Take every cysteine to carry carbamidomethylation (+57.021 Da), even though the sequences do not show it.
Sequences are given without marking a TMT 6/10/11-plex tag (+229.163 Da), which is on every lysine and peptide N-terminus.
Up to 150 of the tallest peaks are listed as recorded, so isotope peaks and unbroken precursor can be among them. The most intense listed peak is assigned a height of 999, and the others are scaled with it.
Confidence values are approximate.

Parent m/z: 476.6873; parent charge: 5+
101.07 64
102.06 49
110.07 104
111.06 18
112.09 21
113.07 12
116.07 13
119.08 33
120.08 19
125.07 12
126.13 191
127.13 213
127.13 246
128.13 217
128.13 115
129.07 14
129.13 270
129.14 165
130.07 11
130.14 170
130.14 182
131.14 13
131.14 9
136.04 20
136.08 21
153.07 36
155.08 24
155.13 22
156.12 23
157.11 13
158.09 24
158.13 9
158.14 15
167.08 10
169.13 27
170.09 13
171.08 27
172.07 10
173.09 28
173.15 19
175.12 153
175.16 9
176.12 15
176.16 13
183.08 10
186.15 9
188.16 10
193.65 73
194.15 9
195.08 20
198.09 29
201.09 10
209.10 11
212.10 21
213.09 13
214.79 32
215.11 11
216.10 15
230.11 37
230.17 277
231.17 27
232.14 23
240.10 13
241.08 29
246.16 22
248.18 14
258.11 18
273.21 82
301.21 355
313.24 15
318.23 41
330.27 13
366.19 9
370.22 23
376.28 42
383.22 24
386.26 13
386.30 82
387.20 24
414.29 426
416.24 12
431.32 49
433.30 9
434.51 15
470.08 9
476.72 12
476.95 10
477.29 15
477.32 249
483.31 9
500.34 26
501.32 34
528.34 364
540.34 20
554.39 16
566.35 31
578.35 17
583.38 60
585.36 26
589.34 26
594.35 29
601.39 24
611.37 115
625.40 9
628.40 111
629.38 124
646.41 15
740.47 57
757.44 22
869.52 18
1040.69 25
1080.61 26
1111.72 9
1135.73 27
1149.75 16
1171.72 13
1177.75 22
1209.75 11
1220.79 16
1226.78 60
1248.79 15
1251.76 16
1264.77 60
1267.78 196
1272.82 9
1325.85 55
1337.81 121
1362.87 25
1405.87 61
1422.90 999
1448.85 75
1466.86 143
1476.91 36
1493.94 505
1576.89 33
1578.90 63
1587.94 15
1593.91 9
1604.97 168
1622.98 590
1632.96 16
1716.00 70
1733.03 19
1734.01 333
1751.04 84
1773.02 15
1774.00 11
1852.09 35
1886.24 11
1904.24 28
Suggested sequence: AINTQEAPVKEKHAR (prob. 99%)
PTMs: only the fixed ones | Molecular formula: C96[13C]12H182N27[15N]3O29 | Monoisotopic mass: 2378.4003 Da | Explained intensity: 74% | Bonds covered: 14 of 14 | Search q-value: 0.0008 | Precursor neutral mass: 2378.400 Da
Fragment annotation: 1422.90 y8+, 1622.98 y10+, 1493.94 y9+, 414.29 b2+, 528.34 b3+, 301.21 b1+, 1734.01 y11-NH3+, 230.17 intact tag, 129.13 reporter, 127.13 reporter, 128.13 reporter, 127.13 reporter, 126.13 reporter, 130.14 reporter, 130.14 reporter, 1604.97 y10-H2O+, 129.14 reporter, 175.12 y1+, 629.38 b4+, 611.37 b4-H2O+, 128.13 reporter, 110.07 imm H, 1751.04 y11+, 386.30 a2+, 273.21 a1+, 101.07 imm Q, 1405.87 y8-NH3+, 1226.78 y6+, 740.47 y4+, 1325.85 y7+, 102.06 imm E, 230.11 int TQ, 1476.91 y9-NH3+, 1852.09 y12+, 198.09 int NT-H2O, 173.09 int EA-CO, 231.17 intact tag isotope, 500.34 a3+, 1040.69 int PVKEK, 601.39 a4+, 158.09 y1-NH3+, 383.22 y3+, 1177.75 int PVKEKH, 246.16 y2+, 757.44 b5+, 212.10 int TQ-H2O, 112.09 imm R-NH3, 1733.03 y11-H2O+, 258.11 int QE, 869.52 y5+, 554.39 int PVK, 216.10 int NT, 176.12 y1+ isotope, 131.14 reporter, 240.10 int QE-H2O, 157.11 y1-H2O+, 1209.75 y6-NH3+, 209.10 int HA, 201.09 int EA, 183.08 int EA-H2O, 131.14 reporter, 366.19 y3-NH3+

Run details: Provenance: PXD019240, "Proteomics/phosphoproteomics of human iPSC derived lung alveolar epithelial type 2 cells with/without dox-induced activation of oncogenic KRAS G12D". Organism(s): Homo sapiens. Sample details: strain: iPSC line with NKX2-1 GFP and SFTPC tdTomato reporters; material: iPSC-derived alveolar epithelial type 2 cells; genotype: doxycycline-inducible KRAS G12D in AAVS1; extract: whole proteome; tmt mix: doxycycline vs vehicle. The digest was prepared with trypsin. The spectra were recorded on Q Exactive HF-X. Processing: isotope clusters collapsed and converted to charge 1; other peaks left as measured.